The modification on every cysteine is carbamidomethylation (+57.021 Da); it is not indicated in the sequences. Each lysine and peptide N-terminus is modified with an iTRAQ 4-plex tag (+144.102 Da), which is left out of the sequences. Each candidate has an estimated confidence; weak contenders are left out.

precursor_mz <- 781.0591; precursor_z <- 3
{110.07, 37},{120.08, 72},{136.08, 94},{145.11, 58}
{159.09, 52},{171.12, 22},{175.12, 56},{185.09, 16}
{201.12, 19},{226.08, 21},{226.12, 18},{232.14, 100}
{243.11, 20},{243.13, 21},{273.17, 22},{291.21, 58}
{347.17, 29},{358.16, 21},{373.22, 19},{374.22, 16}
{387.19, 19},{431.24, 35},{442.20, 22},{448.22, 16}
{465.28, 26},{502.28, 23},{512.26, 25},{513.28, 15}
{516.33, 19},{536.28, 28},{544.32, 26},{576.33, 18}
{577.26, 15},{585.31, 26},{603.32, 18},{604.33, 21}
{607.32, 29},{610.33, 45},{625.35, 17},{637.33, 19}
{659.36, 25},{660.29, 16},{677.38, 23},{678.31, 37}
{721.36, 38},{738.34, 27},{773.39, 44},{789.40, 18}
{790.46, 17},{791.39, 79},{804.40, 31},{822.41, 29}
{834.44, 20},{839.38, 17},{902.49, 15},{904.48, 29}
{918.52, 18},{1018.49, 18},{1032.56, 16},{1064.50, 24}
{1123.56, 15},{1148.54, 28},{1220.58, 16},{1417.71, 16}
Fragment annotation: 175.12 y1 | 513.28 y5 | 610.33 y6 | 773.39 y7 | 1220.58 y12 | 373.22 b2 | 536.28 b3 | 607.32 b4 | 721.36 b5 | 822.41 b6 | 804.40 b6-H2O | 232.14 a1 | 136.08 imm. Y | 145.11 whole tag
Rank 1: DLYANTVLSGGTTMYPGIAD(-18.01)R (low); else DLYANTVLSGGTTMYPGLAD(-18.01)R (low)
I/L variants: identical fragment masses.

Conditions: Sample origin: Mus musculus. Enzyme: trypsin. Source instrument: Q Exactive.